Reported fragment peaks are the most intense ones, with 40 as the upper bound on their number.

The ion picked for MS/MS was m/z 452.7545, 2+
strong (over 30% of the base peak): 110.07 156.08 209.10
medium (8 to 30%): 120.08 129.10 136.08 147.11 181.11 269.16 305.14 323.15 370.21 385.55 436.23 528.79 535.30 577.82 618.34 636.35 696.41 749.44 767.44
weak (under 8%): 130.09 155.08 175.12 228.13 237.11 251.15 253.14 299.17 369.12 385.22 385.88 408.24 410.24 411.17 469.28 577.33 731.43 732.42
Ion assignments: imm H = 110.07; y1 = 156.08; a2 = 181.11; b2 = 209.10; int(NI) = 228.13; y2-18 = 251.15; y2 = 269.16; int(ANI) = 299.17; b3-18 = 305.14; b3 = 323.15; y3 = 370.21; a4 = 408.24; b4 = 436.23; y4 = 469.28; b5 = 535.30; b6-18 = 618.34; b6 = 636.35; y6 = 696.41; b7-18 = 731.43; b7 = 749.44; y7 = 767.44
Leading candidate: HANIVTLH
Match confidence: 99%
Lower-ranked matches: none found
Monoisotopic mass: 903.4926 Da
Precursor mass error: +2.0 ppm
Explained intensity: 72%

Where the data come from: Sample origin: Homo sapiens. Frag. method: HCD.